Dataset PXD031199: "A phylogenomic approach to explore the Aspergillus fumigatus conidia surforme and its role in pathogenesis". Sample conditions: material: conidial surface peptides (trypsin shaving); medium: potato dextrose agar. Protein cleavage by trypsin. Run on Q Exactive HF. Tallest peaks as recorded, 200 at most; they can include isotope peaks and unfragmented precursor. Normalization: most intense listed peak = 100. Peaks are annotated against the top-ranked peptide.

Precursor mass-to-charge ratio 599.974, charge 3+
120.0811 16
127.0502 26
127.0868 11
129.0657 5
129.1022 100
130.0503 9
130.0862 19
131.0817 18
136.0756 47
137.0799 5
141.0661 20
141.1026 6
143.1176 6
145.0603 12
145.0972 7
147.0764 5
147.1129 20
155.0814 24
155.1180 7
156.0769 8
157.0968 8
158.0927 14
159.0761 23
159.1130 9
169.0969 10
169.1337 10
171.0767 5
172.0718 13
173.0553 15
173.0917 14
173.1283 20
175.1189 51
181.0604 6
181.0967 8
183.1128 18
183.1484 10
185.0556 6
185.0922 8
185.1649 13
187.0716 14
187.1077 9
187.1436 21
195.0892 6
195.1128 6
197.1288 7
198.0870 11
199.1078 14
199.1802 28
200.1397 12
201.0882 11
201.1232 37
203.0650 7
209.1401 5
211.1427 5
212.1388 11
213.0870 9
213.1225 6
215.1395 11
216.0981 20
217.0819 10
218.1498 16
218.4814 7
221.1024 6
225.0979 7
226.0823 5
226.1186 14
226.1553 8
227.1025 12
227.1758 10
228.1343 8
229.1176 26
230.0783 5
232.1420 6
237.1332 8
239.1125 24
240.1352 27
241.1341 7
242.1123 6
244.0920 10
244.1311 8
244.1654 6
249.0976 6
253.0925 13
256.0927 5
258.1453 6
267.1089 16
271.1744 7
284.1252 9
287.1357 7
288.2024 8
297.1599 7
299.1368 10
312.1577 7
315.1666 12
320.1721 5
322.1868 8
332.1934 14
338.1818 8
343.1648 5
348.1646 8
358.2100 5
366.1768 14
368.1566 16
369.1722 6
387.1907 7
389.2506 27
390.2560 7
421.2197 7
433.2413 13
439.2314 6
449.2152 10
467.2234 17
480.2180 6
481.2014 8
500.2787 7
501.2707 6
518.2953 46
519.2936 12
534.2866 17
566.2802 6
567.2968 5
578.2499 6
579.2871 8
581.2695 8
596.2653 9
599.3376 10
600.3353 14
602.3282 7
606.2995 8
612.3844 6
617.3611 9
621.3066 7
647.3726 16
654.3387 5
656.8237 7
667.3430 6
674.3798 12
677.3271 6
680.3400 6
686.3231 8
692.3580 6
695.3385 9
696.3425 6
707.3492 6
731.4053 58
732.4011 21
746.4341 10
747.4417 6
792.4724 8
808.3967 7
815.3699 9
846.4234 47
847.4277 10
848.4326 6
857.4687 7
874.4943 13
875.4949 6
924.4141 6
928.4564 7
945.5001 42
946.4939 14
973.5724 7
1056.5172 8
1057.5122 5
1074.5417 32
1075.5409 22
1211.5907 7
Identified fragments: 175.1189 y1 | 288.2024 y2 | 389.2506 y3 | 518.2953 y4 | 617.3611 y5 | 674.3798 y6 | 731.4053 y7 | 846.4234 y8 | 945.5001 y9 | 1074.5417 y10 | 1211.5907 y11 | 606.2995 y11²⁺ | 656.8237 y12²⁺ | 159.0761 b2 | 258.1453 b3 | 387.1907 b4 | 158.0927 y1-NH3 | 271.1744 y2-NH3 | 500.2787 y4-H2O | 501.2707 y4-NH3 | 141.0661 b2-H2O | 240.1352 b3-H2O | 369.1722 b4-H2O | 131.0817 a2 | 230.0783 int. DGG | 320.1721 int. VTH-H2O | 338.1818 int. VTH | 348.1646 int. HEV-H2O | 366.1768 int. HEV | 368.1566 int. THE | 467.2234 int. EVTH | 481.2014 int. HEVD | 390.2560 y3 iso1 | 519.2936 y4 iso1 | 847.4277 y8 iso1 | 848.4326 y8 iso2 | 1075.5409 y10 iso1
Best hit: GTVEVTHEVDGGVETLR
Probability correct: 90%
Formula: C75H124N22O29
Calculated mass: 1796.8905 Da
Matched intensity: 31%
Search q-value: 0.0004
Observed mass: 1796.900 Da
Order not fixed by the main ion series: G1-T2